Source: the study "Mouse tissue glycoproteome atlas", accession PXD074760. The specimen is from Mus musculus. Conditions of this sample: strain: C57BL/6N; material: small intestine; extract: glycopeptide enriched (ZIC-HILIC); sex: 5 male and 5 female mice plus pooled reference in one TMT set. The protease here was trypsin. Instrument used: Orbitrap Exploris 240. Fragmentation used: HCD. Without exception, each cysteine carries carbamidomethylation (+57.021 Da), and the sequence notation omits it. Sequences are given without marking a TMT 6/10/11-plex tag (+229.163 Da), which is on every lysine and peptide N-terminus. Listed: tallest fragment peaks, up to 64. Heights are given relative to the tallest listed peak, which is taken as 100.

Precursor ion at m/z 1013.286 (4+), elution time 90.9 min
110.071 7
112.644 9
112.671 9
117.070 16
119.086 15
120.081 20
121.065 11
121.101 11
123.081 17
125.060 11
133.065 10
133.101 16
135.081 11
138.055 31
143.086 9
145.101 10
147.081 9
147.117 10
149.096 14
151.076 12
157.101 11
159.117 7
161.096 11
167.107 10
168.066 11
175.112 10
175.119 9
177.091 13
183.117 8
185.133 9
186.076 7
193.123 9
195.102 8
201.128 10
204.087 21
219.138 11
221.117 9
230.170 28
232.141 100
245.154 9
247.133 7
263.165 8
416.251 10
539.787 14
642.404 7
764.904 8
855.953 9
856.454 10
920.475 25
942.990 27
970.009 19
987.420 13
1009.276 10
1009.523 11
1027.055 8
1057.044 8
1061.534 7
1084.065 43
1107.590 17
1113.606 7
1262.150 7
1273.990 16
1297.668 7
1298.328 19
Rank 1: WFSQGSRPFIFQEVIDLGGEAIKGSEYFGNGR
Match confidence: highly likely
Competing matches: none in contention
Chemical formula: C181[13C]8H279N45[15N]2O52; Matched intensity: 35%; Backbone bonds with an ion: 10 of 31; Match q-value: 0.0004; Observed mass: 4049.115 Da; Order not shown by the fragments: F2-R7, P8-Q12, I15-D16, L17-E20, I22-N30
Peak assignments: 120.081 -> imm(F); 175.119 -> y1; 230.170 -> whole tag; 232.141 -> y2; 416.251 -> b1; 539.787 -> b7^2+; 855.953 -> b12^2+; 856.454 -> b12^2+ isotope; 920.475 -> b13^2+; 970.009 -> b14^2+; 1061.534 -> b7-NH3; 1084.065 -> b16^2+; 1262.150 -> b20^2+; 1297.668 -> b21^2+